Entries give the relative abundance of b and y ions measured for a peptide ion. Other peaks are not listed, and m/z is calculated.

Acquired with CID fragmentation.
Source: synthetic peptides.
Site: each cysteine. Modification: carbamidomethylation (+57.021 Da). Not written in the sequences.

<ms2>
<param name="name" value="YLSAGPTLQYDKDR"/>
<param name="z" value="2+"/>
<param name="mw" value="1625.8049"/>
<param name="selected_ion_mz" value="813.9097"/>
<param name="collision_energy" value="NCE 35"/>
<productMz>277.1547 290.1459 364.1867 418.2408 435.2238 469.2405 492.2453 519.7643 533.2678 568.2908 589.2980 596.8015 632.3200 669.3405 675.8361 690.3457 696.3311 726.8539 732.3781 803.4298 824.3897 931.4883 937.4738 1038.5215 1094.5516 1135.5742 1192.5957 1209.5786 1263.6328 1337.6736 1350.6648 1452.7006 1463.7489</productMz>
<I>4 2 3 17 1 2 3 1 7 19 1 38 31 1 100 1 20 1 14 2 21 2 14 5 1 48 43 6 10 1 22 10 1</I>
<ion>"b_2" "y_2" "b_3" "y_3" "b_4" "y_7++" "b_5" "y_8++" "y_4" "y_9++" "b_6" "y_10++" "y_11++" "b_12++" "y_12++" "b_7" "y_5" "b_13++" "y_13++" "b_8" "y_6" "b_9" "y_7" "y_8" "b_10" "y_9" "y_10" "b_11" "y_11" "b_12" "y_12" "b_13" "y_13"</ion>
</ms2>

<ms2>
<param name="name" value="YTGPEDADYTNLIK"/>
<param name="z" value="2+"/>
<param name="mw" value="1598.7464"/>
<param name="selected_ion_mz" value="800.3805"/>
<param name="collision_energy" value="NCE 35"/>
<productMz>260.1969 265.1183 322.1397 373.2809 419.1925 469.2531 487.3239 526.7666 548.2351 588.3715 639.8143 663.2620 668.3250 718.8488 734.2991 751.4349 849.3261 866.4618 937.4989 1012.3894 1052.5259 1113.4371 1181.5685 1227.4800 1278.6212 1335.6427 1340.5641 1436.6903 1453.6482</productMz>
<I>2 3 1 3 1 1 8 1 4 14 29 9 100 22 3 21 8 31 28 3 26 2 5 2 9 29 5 3 5</I>
<ion>"y_2" "b_2" "b_3" "y_3" "b_4" "y_8++" "y_4" "y_9++" "b_5" "y_5" "y_11++" "b_6" "y_12++" "y_13++" "b_7" "y_6" "b_8" "y_7" "y_8" "b_9" "y_9" "b_10" "y_10" "b_11" "y_11" "y_12" "b_12" "y_13" "b_13"</ion>
</ms2>

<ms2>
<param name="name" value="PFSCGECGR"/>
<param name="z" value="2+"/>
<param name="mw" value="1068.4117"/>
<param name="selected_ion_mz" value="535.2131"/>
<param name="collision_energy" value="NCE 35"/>
<productMz>175.1190 232.1404 245.1284 261.1105 332.1605 369.6365 392.1711 413.1525 486.6867 492.1911 521.2137 549.2126 578.2351 678.2552 738.2657 825.2978 838.2858 895.3073 972.3662</productMz>
<I>3 3 22 3 10 3 10 4 20 10 8 1 16 3 19 100 2 2 17</I>
<ion>"y_1" "y_2" "b_2" "y_4++" "b_3" "y_6++" "y_3" "y_7++" "y_8++" "b_4" "y_4" "b_5" "y_5" "b_6" "y_6" "y_7" "b_7" "b_8" "y_8"</ion>
</ms2>

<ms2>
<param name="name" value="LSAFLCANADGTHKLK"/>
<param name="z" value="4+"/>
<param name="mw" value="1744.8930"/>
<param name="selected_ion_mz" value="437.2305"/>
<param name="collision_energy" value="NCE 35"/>
<productMz>130.1021 147.1128 175.7884 201.1234 209.4710 228.4781 260.1969 263.1790 266.8205 272.1605 290.4995 313.7029 328.5138 342.2136 352.1928 388.2918 399.7271 405.5364 419.2289 492.2539 492.2671 515.9329 525.3508 527.7856 532.3130 533.9365 544.9436 607.8010 626.3984 664.3430 679.8115 683.4199 692.3436 737.8772 743.8590 763.3807 773.3958 798.4468 800.4011 877.4236 1054.5640</productMz>
<I>1 1 1 4 1 1 1 1 4 3 2 1 7 6 9 1 14 20 26 63 63 8 3 100 16 4 3 33 1 7 1 1 6 2 1 1 1 1 1 1 1</I>
<ion>"y_3+++" "y_1" "y_4+++" "b_2" "y_5+++" "y_6+++" "y_2" "y_4++" "y_7+++" "b_3" "y_8+++" "y_5++" "y_9+++" "y_6++" "y_10+++" "y_3" "y_7++" "y_11+++" "b_4" "y_13+++" "y_9++" "y_14+++" "y_4" "y_10++" "b_5" "b_15+++" "y_15+++" "y_11++" "y_5" "y_12++" "b_13++" "y_6" "b_6" "y_13++" "b_14++" "b_7" "y_14++" "y_7" "b_15++" "b_8" "y_10"</ion>
</ms2>

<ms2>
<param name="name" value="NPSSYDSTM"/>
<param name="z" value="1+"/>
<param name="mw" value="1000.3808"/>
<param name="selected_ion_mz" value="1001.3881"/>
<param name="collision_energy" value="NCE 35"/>
<productMz>299.1350 338.1380 386.1670 453.1650 549.2303 616.2283 664.2573 703.2603 751.2893 790.2924 852.3370 887.3452</productMz>
<I>1 2 8 11 10 9 67 21 44 21 56 100</I>
<ion>"b_3" "y_3" "b_4" "y_4" "b_5" "y_5" "b_6" "y_6" "b_7" "y_7" "b_8" "y_8"</ion>
</ms2>

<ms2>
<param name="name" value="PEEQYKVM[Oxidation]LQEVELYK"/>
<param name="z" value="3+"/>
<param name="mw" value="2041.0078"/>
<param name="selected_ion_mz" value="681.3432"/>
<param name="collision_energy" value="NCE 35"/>
<productMz>212.1337 227.1026 310.1761 326.1892 356.1452 388.1847 423.2602 437.7189 454.7398 484.2038 511.2366 511.2819 552.3028 567.7786 584.7996 631.8079 634.3337 647.2672 651.3712 696.3292 698.3812 745.8634 775.3621 779.9129 780.4138 810.3847 843.9422 866.9268 874.4305 908.4635 908.4724 948.4584 972.9848 1021.4659 1021.5565 1134.5499 1168.5918 1262.6085 1267.6603 1391.6511 1395.7552 1490.7196 1558.8186 1619.7622 1732.8462</productMz>
<I>1 8 4 1 6 1 7 3 1 5 2 2 5 3 2 4 4 8 9 3 9 3 4 32 32 9 17 8 4 100 100 2 37 9 9 2 6 1 3 1 1 1 1 1 1</I>
<ion>"y_3++" "b_2" "y_2" "y_5++" "b_3" "b_6++" "y_3" "b_7++" "y_7++" "b_4" "b_8++" "y_8++" "y_4" "b_9++" "y_9++" "b_10++" "y_10++" "b_5" "y_5" "b_11++" "y_11++" "b_12++" "b_6" "y_12++" "y_6" "b_13++" "y_13++" "b_14++" "b_7" "y_14++" "y_7" "b_15++" "y_15++" "b_8" "y_8" "b_9" "y_9" "b_10" "y_10" "b_11" "y_11" "b_12" "y_12" "b_13" "b_14"</ion>
</ms2>

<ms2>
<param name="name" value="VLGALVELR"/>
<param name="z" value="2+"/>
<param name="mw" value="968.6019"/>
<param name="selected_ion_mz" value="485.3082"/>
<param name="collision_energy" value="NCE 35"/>
<productMz>175.1190 213.1598 270.1812 288.2030 315.2027 341.2183 350.7213 379.2320 417.2456 435.7740 454.3024 516.3140 553.3708 629.3981 682.4134 700.4352 757.4567 795.4974 870.5407</productMz>
<I>2 21 5 6 1 13 1 1 15 4 23 37 10 28 4 5 100 2 3</I>
<ion>"y_1" "b_2" "b_3" "y_2" "y_5++" "b_4" "y_6++" "y_7++" "y_3" "y_8++" "b_5" "y_4" "b_6" "y_5" "b_7" "y_6" "y_7" "b_8" "y_8"</ion>
</ms2>